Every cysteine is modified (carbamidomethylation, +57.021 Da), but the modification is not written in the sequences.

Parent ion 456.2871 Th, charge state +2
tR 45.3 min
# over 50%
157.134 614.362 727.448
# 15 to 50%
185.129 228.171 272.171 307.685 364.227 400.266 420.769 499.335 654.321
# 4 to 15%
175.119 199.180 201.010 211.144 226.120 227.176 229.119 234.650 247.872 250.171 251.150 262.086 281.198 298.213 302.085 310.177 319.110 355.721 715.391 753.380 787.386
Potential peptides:
1. ALIDVKPR: 0.99
Modifications: none; Theoretical neutral mass: 910.5600 Da; Matched intensity: 81%; Protein match: Acetoin utilization protein (acuC2, O67877); Protein positions: 42-49; Protein's organism: Aquifex aeolicus; Precursor neutral mass: 910.560 Da; Order not fixed by the main ion series: none
Fragment assignments:
157.134  a2
175.119  y1
185.129  b2
199.180  internal LI-CO
227.176  internal LI
228.171  internal VK
229.119  internal ID
250.171  y4++
272.171  y2
298.213  b3
307.685  y5++
364.227  y6++
400.266  y3
420.769  y7++
499.335  y4
614.362  y5
727.448  y6

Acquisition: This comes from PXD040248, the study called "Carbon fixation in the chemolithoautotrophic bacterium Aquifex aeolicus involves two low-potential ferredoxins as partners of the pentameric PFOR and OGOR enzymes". The biological material was derived from Aquifex aeolicus. Experimental condition: strain: VF5; material: cells; medium: SME mineral medium with H2/CO2 and thiosulfate; time: late exponential phase; extract: soluble fraction. The digestion used trypsin. Acquisition: HCD on Q Exactive.